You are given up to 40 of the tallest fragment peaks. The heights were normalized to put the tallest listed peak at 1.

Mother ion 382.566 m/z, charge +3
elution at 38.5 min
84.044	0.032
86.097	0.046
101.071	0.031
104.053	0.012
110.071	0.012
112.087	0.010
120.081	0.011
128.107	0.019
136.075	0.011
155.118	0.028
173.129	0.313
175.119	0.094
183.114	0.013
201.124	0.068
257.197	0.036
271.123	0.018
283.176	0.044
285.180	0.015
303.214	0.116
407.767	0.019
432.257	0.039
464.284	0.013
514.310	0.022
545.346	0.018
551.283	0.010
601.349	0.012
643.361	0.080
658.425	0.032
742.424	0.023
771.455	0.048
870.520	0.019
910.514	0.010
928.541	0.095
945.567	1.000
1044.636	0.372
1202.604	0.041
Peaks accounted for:
imm. E-H2O: 84.04
imm. L/I: 86.10
imm. M: 104.05
imm. R-NH3: 112.09
a2: 173.13
y1: 175.12
b2-H2O: 183.11
b2: 201.12
y2: 303.21
y6++: 407.77
y3: 432.26
y7-H2O++: 464.28
y8-NH3++: 514.31
y4: 545.35
b5: 601.35
y5: 658.43
y7-NH3: 928.54
y7: 945.57
y8: 1044.64
Proposed peptide: TVMRLIEKR [near certain, 99%]
Modifications: none | Calculated mass: 1144.6750 Da | Cleavages seen: 8 of 8 | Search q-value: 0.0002 | Protein match: Golgi SNAP receptor complex member 2 (GOSR2, O14653) | Residues: 177-185 | Organism: Homo sapiens | Observed mass: 1144.676 Da | Order not shown by the fragments: none

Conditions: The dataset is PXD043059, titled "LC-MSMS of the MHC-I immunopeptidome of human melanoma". This one is from Homo sapiens. Was there a digestion step? No, the peptides were measured without protease treatment. Which instrument? orbitrap.